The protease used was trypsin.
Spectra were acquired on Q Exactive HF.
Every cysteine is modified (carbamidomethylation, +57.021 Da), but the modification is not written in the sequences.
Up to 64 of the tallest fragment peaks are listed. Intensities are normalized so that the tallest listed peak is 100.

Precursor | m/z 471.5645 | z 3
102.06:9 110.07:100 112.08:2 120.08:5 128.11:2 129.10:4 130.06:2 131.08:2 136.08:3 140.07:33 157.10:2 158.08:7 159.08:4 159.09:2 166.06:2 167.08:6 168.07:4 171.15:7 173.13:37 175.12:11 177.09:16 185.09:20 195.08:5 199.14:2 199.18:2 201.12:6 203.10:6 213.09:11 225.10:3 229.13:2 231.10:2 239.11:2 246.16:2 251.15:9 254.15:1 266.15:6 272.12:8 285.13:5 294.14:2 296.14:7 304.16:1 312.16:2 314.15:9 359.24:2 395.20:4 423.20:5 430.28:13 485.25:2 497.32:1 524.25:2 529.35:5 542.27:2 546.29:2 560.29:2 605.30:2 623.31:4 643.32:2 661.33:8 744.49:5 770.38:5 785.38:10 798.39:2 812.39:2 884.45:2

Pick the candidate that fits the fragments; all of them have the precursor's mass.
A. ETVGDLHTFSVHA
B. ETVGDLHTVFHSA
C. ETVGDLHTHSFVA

ETVGDLHTVFHSA, option B.

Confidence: near certain
Annotated peaks: 110.07 = immonium H; 173.13 = TV-CO internal; 177.09 = y2+; 213.09 = b2-H2O+; 102.06 = a1+; 251.15 = LH internal; 314.15 = y3+; 661.33 = y6+; 272.12 = VGD internal; 296.14 = y3-H2O+; 203.10 = a2+; 201.12 = TV internal; 423.20 = GDLH internal; 285.13 = FH internal; 120.08 = immonium F; 129.10 = VG-CO internal; 159.08 = y2-H2O+; 225.10 = HS internal; 312.16 = b3-H2O+; 231.10 = b2+; 643.32 = y6-H2O+; 485.25 = HTVF internal; 542.27 = y10++; 560.29 = y5+; 798.39 = y7+; 239.11 = HT internal; 157.10 = VG internal
Likely also present: LLDRGDDVVALAR (3+, m/z 471.60): 175.12 = y1+; 246.16 = y2+; 359.24 = y3+; 430.28 = y4+; 529.35 = y5+; 785.38 = b7+; 884.45 = b8+